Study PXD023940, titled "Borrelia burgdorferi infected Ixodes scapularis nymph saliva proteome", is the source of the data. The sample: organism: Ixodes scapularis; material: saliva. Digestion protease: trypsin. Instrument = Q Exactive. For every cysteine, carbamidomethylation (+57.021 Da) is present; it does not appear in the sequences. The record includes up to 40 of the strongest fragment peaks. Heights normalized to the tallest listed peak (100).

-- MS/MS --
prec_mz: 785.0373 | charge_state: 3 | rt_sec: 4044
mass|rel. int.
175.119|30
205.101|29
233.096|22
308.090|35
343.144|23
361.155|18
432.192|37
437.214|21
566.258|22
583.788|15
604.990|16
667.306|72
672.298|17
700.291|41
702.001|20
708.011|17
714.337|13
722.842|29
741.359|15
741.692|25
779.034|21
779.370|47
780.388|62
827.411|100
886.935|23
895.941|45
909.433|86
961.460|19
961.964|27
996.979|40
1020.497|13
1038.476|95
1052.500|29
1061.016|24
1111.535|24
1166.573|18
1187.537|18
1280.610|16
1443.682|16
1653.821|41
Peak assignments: [(827.411, "y13++"), (1038.476, "y8+"), (909.433, "y7+"), (667.306, "y5+"), (780.388, "y6+"), (779.370, "parent-NH3+++"), (895.941, "y14++"), (1653.821, "y13+"), (700.291, "b6+"), (996.979, "y16++"), (432.192, "b4+"), (175.119, "y1+"), (205.101, "a2+"), (1052.500, "y17-NH3++"), (722.842, "b12++"), (961.964, "y15++ 13C"), (741.692, "y18+++ 13C"), (1111.535, "y18++"), (1061.016, "y17++"), (886.935, "y14-H2O++"), (343.144, "b3-H2O+"), (233.096, "b2+"), (566.258, "y4+"), (437.214, "y3+"), (779.034, "parent-H2O+++"), (961.460, "y15++"), (1187.537, "b10+"), (1166.573, "y9+"), (361.155, "b3+"), (672.298, "a6+"), (1280.610, "y10+"), (1443.682, "y11+"), (583.788, "y9++"), (741.359, "y18+++")]
Sequences that fit:
  MTQAMHPLYNKEELTEFDR (near certain, 99%)
Observed mass: 2352.090 Da | Termini: one end was not made by the enzyme | Order not shown by the fragments: P7-L8, F17-D18